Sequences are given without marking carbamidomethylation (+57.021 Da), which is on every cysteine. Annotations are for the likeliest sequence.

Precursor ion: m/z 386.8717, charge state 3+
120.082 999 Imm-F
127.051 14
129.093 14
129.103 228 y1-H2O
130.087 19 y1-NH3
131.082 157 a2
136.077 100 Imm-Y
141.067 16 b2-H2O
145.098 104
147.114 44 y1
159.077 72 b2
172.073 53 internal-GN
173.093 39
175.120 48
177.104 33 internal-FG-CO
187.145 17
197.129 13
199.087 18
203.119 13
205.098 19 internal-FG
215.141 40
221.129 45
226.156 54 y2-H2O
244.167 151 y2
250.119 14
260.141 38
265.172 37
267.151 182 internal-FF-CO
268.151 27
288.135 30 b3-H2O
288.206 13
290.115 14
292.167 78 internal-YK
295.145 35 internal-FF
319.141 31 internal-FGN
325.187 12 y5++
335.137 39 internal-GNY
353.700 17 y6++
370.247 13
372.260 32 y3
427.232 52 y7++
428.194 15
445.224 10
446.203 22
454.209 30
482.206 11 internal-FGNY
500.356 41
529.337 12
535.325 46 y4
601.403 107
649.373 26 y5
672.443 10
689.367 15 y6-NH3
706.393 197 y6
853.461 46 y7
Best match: GTFFGNYKPK
How sure: near certain
Modifications: none | Molecular formula: C56H79N13O14 | Error: +5.5 ppm | Cleavages seen: 8 of 9 | Observed mass: 1157.593 Da | Order taken from the database: G1-T2

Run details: The sample was taken from Arabidopsis thaliana. Conditions of this sample: strain: Col-0; genotype: wild type; material: seedlings (cotyledons); treatment: lincomycin; time: 6 days after sowing; extract: soluble protein fraction. Protein digestion was performed with trypsin. Spectrometer: Q Exactive.